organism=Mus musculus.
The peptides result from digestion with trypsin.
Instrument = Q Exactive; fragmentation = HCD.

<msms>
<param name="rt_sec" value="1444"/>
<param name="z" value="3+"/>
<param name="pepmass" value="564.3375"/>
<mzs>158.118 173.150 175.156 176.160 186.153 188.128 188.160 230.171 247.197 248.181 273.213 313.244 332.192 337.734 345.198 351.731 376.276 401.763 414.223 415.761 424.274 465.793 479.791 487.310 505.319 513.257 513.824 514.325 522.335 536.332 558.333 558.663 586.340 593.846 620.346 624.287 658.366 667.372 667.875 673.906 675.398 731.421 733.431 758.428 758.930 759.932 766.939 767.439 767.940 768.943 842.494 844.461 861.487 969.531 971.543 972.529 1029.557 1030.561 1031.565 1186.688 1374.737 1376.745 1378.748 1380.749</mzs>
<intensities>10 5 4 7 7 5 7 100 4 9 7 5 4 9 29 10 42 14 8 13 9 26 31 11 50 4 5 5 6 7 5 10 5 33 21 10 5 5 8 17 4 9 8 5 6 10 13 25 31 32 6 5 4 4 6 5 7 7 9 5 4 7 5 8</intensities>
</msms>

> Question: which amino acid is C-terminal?
That is lysine (K).

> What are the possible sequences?
[TMT6plex]-DK[TMT6plex]QQLDEK[TMT6plex] - 0.99

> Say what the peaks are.
whole tag 230.171, b1 345.198, b2 2+ 351.731, y1 376.276, b3 2+ 415.761, b4 2+ 479.791, y2-H2O 487.310, y2 505.319, b5 2+ 536.332, parent-H2O 3+ 558.333, parent-NH3 3+ 558.663, b6 2+ 593.846, y3 620.346, b7 2+ 658.366, y7 2+ 673.906, y4 733.431, y5-NH3 844.461, y5 861.487, y6-H2O 971.543, y6-NH3 972.529, b6 1186.688